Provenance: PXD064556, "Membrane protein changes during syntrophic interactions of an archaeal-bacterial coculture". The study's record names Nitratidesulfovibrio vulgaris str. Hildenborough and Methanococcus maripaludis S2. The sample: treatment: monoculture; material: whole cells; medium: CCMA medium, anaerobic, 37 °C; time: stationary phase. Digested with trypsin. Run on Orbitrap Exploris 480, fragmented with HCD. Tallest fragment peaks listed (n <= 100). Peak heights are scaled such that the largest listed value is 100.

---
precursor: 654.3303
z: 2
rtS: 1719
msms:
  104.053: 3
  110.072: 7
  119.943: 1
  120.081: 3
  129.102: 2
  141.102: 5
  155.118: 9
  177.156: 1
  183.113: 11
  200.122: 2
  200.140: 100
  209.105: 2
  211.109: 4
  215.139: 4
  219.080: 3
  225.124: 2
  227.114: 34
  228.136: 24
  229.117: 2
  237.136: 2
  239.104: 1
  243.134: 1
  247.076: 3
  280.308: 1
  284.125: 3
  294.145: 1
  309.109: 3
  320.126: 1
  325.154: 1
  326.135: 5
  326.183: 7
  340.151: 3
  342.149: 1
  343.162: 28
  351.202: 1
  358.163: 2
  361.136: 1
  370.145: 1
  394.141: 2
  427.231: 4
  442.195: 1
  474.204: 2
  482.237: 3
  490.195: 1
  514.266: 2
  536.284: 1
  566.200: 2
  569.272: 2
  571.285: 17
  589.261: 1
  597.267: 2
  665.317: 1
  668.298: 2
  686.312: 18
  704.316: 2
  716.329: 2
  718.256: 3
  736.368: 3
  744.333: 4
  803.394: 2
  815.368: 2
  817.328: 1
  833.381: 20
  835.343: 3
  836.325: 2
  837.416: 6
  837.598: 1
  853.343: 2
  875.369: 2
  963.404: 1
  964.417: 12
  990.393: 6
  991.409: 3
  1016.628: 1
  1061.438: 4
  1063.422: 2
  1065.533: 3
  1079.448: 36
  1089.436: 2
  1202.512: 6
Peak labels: y3 = 351.202 | y5 = 536.284 | y6 = 665.317 | y7 = 736.368 | y8 = 837.416 | y10 = 1065.533 | b2 = 243.134 | b3 = 358.163 | y1-H2O = 129.102 | b2-H2O = 225.124 | b3-H2O = 340.151 | a2 = 215.139 | immonium F = 120.081
Likeliest peptide: ELDLTAENAFGK - 90%
Modified residues: none; Chemical formula: C57H90N14O21; Calculated monoisotopic mass: 1306.6405 Da; Explained intensity: 7%; Bond coverage: 7 of 11; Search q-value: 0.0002; Source protein: peptidylprolyl isomerase (slyD, Q6LZQ2); Location: 70-81; Organism: Methanococcus maripaludis